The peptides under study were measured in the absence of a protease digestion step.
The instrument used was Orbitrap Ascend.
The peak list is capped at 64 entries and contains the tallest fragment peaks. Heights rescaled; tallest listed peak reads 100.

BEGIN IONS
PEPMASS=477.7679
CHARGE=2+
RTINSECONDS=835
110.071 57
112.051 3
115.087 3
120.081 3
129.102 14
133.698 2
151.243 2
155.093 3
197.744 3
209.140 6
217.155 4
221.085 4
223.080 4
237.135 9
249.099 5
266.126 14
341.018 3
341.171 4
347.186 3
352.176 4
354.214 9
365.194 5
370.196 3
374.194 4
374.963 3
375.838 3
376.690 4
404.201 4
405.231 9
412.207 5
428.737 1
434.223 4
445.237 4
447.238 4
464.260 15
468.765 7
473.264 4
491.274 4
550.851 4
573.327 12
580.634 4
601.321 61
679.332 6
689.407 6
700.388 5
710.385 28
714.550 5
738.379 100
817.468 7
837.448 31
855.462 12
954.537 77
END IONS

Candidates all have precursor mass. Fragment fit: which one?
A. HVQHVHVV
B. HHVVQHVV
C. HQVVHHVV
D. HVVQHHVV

HQVVHHVV, option C.

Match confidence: 99%
Ions assigned:
| m/z | ion |
|---|---|
| 110.07 | Imm-H |
| 209.14 | VH-CO internal |
| 217.16 | y2 |
| 237.14 | VH internal |
| 249.10 | b2-NH3 |
| 266.13 | b2 |
| 347.19 | b3-H2O |
| 354.21 | y3 |
| 365.19 | b3 |
| 374.19 | VHH internal |
| 447.24 | b4-NH3 |
| 464.26 | b4 |
| 468.77 | parent-H2O++ |
| 473.26 | y4-H2O |
| 491.27 | y4 |
| 573.33 | a5 |
| 601.32 | b5 |
| 689.41 | y6 |
| 710.39 | a6 |
| 738.38 | b6 |
| 817.47 | y7 |
| 837.45 | b7 |